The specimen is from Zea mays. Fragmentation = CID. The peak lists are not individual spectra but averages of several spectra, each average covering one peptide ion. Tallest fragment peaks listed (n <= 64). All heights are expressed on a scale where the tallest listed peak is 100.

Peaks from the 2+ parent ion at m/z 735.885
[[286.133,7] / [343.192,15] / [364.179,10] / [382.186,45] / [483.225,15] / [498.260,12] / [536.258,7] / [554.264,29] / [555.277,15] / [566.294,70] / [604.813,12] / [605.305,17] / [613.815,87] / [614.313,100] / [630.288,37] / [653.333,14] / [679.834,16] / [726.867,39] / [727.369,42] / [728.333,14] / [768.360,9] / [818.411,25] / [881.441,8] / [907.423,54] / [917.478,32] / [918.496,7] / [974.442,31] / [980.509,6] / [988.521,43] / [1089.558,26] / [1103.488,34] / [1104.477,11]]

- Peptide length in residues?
  13 residues.

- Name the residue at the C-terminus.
  K (lysine).

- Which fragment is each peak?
  286.133 is int AVD | 343.192 is y6-H2O 2+ | 364.179 is b3-H2O | 382.186 is b3 | 483.225 is b4 | 536.258 is b5-H2O | 554.264 is b5 | 555.277 is b5 isotope | 604.813 is y11-H2O 2+ | 605.305 is y11-NH3 2+ | 613.815 is y11 2+ | 614.313 is y11 2+ isotope | 653.333 is b6 | 726.867 is parent-H2O 2+ | 727.369 is parent-NH3 2+ | 768.360 is b7 | 818.411 is y7 | 881.441 is b8 | 917.478 is y8 | 918.496 is y8 isotope | 980.509 is b9 | 988.521 is y9 | 1089.558 is y10

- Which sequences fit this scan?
  - LMHTAVDLVNETK | 0.99

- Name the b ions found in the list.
  b3, b4, b5, b6, b7, b8 and b9.

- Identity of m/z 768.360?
  You are looking at b7 at m/z 768.360, which corresponds to the first 7 residues (LMHTAVD), charge 1+.